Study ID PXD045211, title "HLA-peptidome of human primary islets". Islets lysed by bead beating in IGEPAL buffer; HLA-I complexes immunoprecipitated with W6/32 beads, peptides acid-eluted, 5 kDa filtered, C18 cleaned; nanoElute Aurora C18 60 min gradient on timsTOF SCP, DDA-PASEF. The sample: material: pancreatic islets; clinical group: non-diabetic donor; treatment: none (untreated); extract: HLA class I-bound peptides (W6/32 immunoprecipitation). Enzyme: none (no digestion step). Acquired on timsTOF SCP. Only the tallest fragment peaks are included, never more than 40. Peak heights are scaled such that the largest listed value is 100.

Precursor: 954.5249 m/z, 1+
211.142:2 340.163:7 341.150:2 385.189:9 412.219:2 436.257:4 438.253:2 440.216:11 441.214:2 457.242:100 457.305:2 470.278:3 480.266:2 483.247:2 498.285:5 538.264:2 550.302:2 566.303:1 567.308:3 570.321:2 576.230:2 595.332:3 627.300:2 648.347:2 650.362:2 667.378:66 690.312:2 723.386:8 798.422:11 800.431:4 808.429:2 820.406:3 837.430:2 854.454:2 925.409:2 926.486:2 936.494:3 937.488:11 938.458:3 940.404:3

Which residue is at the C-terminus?
Valine (V).

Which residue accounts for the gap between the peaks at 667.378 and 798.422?
The gap equals 131.044 and corresponds to methionine (M), which has a residue mass of 131.040.

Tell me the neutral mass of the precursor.
953.518 Da, which is the difference m/z − 1.00728 multiplied by 1.

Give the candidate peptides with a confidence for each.
1) GVMPLPQNV, secure

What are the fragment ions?
457.242 is y4; 667.378 is y6; 798.422 is y7; 440.216 is y4-NH3; 937.488 is precursor-NH3; 385.189 is b4; 723.386 is b7; 340.163 is internal PQN; 498.285 is b5; 436.257 is internal PLPQ; 820.406 is b8-NH3; 470.278 is a5; 936.494 is precursor-H2O; 595.332 is b6; 837.430 is b8; 650.362 is y6-NH3; 550.302 is internal PLPQN; 480.266 is b5-H2O; 211.142 is internal PL; 570.321 is y5; 441.214 is y4-NH3 iso1

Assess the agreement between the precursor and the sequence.
That is an error of +18.0 ppm, since the calculated m/z is 954.5077.

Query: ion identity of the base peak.
That's y4 at m/z 457.242, in other words the last 4 residues (PQNV), charge 1+.

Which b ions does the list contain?
b4, b5, b6, b7 and b8.